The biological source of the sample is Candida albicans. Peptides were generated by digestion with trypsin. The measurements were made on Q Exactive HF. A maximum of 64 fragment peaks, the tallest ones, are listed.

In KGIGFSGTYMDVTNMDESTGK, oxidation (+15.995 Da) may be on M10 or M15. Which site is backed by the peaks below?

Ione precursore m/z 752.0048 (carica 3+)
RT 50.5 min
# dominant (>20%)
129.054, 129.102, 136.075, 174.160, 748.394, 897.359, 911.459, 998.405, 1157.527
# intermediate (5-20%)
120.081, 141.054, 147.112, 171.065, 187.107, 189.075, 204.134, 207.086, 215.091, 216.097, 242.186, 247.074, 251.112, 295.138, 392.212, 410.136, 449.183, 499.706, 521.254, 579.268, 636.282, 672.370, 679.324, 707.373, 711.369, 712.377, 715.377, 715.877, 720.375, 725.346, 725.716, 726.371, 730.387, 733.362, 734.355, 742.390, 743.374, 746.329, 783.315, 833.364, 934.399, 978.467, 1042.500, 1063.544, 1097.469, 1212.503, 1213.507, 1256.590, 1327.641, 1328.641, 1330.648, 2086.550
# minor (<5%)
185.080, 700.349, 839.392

The modification resides on M15; written in full, KGIGFSGTYMDVTNM[Oxidation]DESTGK. Ion evidence (y8 at 897.359, y9 at 998.405 and b11 at 1157.527) fits M15, not M10.

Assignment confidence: 99%
Labelled peaks: y1 +K = 147.112; y2 +G = 204.134; y4 +ST = 392.212; y5 +E = 521.254; y6 +D = 636.282; y7 +M[Oxidation] = 783.315; y8 +N = 897.359; y8++ = 449.183; y9 +T = 998.405; y9++ = 499.706; y10 +V = 1097.469; y11 +D = 1212.503; b8 = 748.394; b9 +Y = 911.459; b10 +M = 1042.500; b11 +D = 1157.527; b11++ = 579.268; b12 +V = 1256.590; b13++ +T = 679.324; y1-H2O = 129.102; y2-NH3 = 187.107; y8-CH4SO = 833.364; b8-H2O = 730.387; prec-NH3+++ = 746.329; TN internal = 216.097; MD internal = 247.074; YMD internal = 410.136; imm F = 120.081; imm Y = 136.075; y11 iso1 = 1213.507